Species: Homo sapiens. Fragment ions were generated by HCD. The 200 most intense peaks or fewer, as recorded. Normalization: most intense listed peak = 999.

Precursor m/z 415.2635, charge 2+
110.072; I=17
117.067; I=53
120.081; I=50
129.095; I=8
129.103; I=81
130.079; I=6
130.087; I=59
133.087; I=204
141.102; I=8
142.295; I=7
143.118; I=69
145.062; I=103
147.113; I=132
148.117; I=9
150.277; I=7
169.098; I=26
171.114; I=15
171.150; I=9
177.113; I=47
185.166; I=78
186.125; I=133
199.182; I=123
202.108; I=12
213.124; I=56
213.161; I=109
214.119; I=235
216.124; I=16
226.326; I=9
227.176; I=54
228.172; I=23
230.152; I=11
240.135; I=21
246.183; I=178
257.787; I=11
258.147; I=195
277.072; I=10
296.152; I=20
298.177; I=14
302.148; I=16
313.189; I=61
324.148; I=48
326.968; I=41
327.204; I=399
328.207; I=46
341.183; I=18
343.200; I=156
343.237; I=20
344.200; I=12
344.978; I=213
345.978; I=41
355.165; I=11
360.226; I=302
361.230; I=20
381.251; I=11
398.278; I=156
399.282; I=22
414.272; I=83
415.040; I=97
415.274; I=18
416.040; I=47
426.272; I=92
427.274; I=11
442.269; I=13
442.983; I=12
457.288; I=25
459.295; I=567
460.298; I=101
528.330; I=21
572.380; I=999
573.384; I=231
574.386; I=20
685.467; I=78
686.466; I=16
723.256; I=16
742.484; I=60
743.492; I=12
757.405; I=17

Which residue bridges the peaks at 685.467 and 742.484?
They sit 57.017 apart, and that matches glycine (G) (residue mass 57.021).

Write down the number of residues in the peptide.
Residues: 8.

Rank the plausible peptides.
SGILVNVK - 99%

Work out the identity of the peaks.
572.380 y_5, 459.295 y_4, 327.204 internal LVN, 360.226 y_3, 214.119 internal VN, 573.384 y_5 isotope, 258.147 b_3, 246.183 y_2, 343.200 y_3-NH3, 186.125 internal VN-CO, 147.113 y_1, 199.182 internal IL-CO, 213.161 internal LV, 145.062 b_2, 460.298 y_4 isotope, 426.272 internal LVNV, 129.103 y_1-H2O, 185.166 internal LV-CO, 685.467 y_6, 143.118 internal GI-CO, 313.189 internal VNV, 742.484 y_7, 130.087 y_1-NH3, 227.176 internal IL, 117.067 a_2, 328.207 internal LVN isotope, 228.172 y_2-H2O, 240.135 b_3-H2O, 574.386 y_5 2nd isotope, 343.237 y_6 2+, 361.230 y_3 isotope, 686.466 y_6 isotope, 171.114 internal GI, 442.269 y_4-NH3, 743.492 y_7 isotope, 344.200 y_3-NH3 isotope, 230.152 y_4 2+, 427.274 internal LVNV isotope, 148.117 y_1 isotope

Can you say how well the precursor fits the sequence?
Taking 415.2607 as the calculated m/z, the error equals +6.7 ppm.

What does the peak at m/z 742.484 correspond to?
The annotation at m/z 742.484 is y_7, which stands for the last 7 residues (GILVNVK), charge 1+.